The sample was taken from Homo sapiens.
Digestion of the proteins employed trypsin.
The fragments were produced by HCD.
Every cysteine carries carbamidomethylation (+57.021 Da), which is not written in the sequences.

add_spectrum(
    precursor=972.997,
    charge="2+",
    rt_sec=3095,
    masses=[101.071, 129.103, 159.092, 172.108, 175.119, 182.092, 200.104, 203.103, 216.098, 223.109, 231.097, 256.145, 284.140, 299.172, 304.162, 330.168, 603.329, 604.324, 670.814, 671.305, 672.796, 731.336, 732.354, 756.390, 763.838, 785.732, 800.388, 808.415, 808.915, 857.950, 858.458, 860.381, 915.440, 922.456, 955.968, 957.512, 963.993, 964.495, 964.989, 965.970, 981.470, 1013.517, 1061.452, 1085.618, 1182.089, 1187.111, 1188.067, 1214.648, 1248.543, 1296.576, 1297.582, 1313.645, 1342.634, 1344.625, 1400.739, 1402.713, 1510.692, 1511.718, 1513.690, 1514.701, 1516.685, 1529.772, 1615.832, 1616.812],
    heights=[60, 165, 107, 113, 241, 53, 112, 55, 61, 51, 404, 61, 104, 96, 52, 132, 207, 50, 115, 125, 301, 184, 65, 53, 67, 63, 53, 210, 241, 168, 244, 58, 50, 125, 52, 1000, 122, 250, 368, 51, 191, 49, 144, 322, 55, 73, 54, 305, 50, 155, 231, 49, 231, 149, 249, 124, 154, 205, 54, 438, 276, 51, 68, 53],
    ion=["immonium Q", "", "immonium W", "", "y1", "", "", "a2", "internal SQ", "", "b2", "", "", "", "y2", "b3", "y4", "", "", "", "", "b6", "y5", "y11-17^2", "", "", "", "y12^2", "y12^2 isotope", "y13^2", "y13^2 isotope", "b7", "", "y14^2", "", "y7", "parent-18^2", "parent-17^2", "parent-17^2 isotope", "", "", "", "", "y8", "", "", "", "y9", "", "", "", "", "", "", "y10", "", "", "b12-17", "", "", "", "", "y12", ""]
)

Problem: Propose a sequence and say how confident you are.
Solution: TEVSQWEKPKEWLER (secure)

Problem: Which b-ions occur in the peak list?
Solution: b2, b3, b6 and b7.

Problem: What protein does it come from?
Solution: WW domain-containing adapter protein with coiled-coil (WAC, Q9BTA9), residues 152 to 166.